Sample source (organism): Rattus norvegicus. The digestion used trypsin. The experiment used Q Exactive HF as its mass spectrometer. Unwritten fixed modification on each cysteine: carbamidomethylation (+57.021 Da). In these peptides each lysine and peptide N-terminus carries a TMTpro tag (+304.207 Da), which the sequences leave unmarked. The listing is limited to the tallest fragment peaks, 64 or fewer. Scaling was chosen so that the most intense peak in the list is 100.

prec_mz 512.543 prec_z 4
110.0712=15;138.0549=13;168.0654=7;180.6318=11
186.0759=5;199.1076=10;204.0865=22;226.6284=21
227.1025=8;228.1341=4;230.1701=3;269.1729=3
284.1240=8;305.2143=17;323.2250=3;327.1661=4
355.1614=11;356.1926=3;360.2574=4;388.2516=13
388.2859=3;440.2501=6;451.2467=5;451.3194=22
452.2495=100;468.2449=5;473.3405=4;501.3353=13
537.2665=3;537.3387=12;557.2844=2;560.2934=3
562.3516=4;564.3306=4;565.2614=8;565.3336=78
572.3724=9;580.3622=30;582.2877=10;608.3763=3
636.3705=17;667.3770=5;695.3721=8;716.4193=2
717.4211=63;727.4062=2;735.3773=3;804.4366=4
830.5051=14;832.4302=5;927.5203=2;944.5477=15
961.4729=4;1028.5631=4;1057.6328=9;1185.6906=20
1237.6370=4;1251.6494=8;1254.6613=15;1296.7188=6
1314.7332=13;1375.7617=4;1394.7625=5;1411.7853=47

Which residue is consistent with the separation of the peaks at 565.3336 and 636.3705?
With a residue mass of 71.0371, alanine (A) matches the gap of 71.0369.

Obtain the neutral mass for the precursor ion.
Neutral mass = 4 × (m/z − 1.00728) = 2046.143 Da.

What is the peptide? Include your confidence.
M(+15.99)LAPEGALNIHEK - 99%

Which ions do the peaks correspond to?
imm H	110.0712
int. PE-CO	199.1076
int. PE	227.1025
int. LN	228.1341
int. PEG	284.1240
cleaved tag	305.2143
int. APEG	355.1614
int. GALN	356.1926
y1	451.3194
b1	452.2495
int. PEGAL	468.2449
b2-CH4SO	501.3353
a2	537.3387
y2-H2O	562.3516
b2	565.3336
b3-CH4SO	572.3724
y2	580.3622
int. PEGALN	582.2877
a3	608.3763
b3	636.3705
y3	717.4211
y4	830.5051
y5-NH3	927.5203
y5	944.5477
y6	1057.6328
y8	1185.6906
y9-H2O	1296.7188
y9	1314.7332
y10-NH3	1394.7625
y10	1411.7853

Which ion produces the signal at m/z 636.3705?
m/z 636.3705 is labelled b3, which refers to the first 3 residues (MLA), charge 1+.

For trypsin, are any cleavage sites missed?
No.

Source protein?
Phosphatidylinositol transfer protein alpha isoform (Pitpna, P16446), residues 75 to 87.

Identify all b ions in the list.
b1, b2 and b3.